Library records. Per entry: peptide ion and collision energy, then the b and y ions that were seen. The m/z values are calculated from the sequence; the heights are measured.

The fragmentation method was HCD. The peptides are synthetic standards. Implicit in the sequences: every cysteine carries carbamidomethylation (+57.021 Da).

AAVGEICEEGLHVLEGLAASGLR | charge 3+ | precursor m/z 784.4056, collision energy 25
143.081 15 b2+
175.119 1 y1+
242.150 21 b3+
299.171 7 b4+
345.224 6 y3+
428.214 18 b5+
432.257 6 y4+
503.294 11 y5+
541.298 17 b6+
574.331 15 y6+
611.849 6 y12++
633.793 5 b12++
683.327 7 b13++
696.902 13 y14++
701.329 2 b7+
739.869 5 b14++
744.436 15 y8+
761.423 11 y15++
804.390 7 b15++
825.944 13 y16++
830.371 3 b8+
832.901 5 b16++
873.479 14 y9+
889.443 5 b17++
905.959 70 y17++
924.962 5 b18++
959.414 3 b9+
960.480 4 b19++
962.501 51 y18++
986.563 9 y10+
1003.996 3 b20++
1027.023 21 y19++
1055.533 100 y20++
1085.631 5 y11+
1105.068 21 y21++

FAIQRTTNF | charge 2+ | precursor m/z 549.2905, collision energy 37
166.086 27 y1+
219.113 55 b2+
280.129 7 y2+
332.197 2 b3+
616.357 7 b5+
638.326 27 y5+
717.404 4 b6+
766.384 81 y6+
818.452 8 b7+
879.468 100 y7+
932.495 17 b8+
950.505 57 y8+

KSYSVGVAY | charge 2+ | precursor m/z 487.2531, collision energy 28
182.081 100 y1+
216.134 1 b2+
253.118 58 y2+
311.663 2 b6++
352.187 1 y3+
361.198 3 b7++
379.198 3 b3+
396.716 1 b8++
409.208 1 y4+
466.230 2 b4+
508.277 1 y5+
565.298 10 b5+
622.320 32 b6+
721.388 75 b7+
758.372 1 y7+
792.425 59 b8+

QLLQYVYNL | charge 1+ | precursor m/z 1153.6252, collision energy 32
242.150 100 b2+
246.145 7 y2+
355.234 81 b3+
409.208 7 y3+
483.293 34 b4+
508.277 3 y4+
646.356 31 b5+
671.340 3 y5+
745.424 17 b6+
908.488 4 b7+
1022.531 2 b8+

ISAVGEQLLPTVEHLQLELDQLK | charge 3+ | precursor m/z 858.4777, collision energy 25
147.113 2 y1+
201.123 9 b2+
260.197 2 y2+
272.160 25 b3+
371.229 25 b4+
388.255 4 y3+
503.282 2 y4+
557.293 7 b6+
616.366 2 y5+
618.851 2 y10++
683.372 2 y11++
685.352 12 b7+
732.906 2 y12++
737.899 1 b14++
745.409 3 y6+
783.430 3 y13++
794.441 1 b15++
798.436 15 b8+
831.957 100 y14++
858.470 84 b16++
858.493 84 y7+
888.499 49 y15++
911.520 10 b9+
945.041 30 y16++
979.533 1 b18++
986.552 3 y8+
1008.572 1 b10+
1009.070 21 y17++
1073.591 12 y18++
1093.589 6 b20++
1099.636 2 y9+
1102.102 71 y19++
1151.636 11 y20++
1187.155 7 y21++
1230.671 5 y22++
1236.695 2 y10+
1365.737 2 y11+
1662.906 6 y14+

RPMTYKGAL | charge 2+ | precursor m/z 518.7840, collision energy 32
132.102 62 y1+
203.139 21 y2+
385.202 13 b3+
417.718 62 b7++
453.237 85 b8++
486.249 35 b4+
649.313 88 b5+
777.408 100 b6+
834.429 38 b7+